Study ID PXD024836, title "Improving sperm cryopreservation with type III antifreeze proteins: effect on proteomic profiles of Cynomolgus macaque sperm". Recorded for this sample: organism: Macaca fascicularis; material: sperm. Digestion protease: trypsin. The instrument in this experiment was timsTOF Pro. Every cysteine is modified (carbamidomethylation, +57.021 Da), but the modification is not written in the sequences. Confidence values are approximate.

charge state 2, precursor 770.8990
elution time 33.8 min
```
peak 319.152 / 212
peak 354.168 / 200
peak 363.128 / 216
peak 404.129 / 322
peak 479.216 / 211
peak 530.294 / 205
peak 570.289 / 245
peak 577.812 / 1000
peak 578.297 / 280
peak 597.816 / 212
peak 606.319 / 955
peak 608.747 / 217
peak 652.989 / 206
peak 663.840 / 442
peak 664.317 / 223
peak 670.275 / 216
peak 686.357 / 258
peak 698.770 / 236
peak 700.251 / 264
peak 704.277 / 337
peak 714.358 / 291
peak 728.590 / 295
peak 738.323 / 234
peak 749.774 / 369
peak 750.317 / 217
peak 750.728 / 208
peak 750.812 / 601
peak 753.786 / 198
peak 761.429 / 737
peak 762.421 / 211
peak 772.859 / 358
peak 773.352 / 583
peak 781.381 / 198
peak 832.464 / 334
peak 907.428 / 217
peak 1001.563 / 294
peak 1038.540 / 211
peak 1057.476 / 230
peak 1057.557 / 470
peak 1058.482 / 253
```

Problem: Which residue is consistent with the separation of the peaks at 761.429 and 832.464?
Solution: gap=71.035; residue=alanine (A); residue mass=71.037

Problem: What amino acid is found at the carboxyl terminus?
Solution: It is arginine (R).

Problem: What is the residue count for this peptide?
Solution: Length: 15 residues.

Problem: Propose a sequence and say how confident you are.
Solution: ITDGPGPAAYNPVLR - 99%

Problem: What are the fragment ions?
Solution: 577.812 = y(11)(2+), 597.816 = y(12)-NH3(2+), 606.319 = y(12)(2+), 663.840 = y(13)(2+), 714.358 = y(14)(2+), 761.429 = y(6), 832.464 = y(7), 1057.476 = b(11), 1057.557 = y(10), 1058.482 = b(11) isotope

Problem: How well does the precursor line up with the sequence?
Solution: The m/z should be 770.9095 in theory, so the error is -13.7 ppm.

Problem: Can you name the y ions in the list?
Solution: y6, y7, y10, y11, y12, y13 and y14.

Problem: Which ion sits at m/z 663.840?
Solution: The peak at m/z 663.840 is the ion y(13)(2+), which here means the last 13 residues (DGPGPAAYNPVLR), charge 2+.

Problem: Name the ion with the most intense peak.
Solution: The peak at m/z 577.812 is the ion y(11)(2+), which here means the last 11 residues (PGPAAYNPVLR), charge 2+.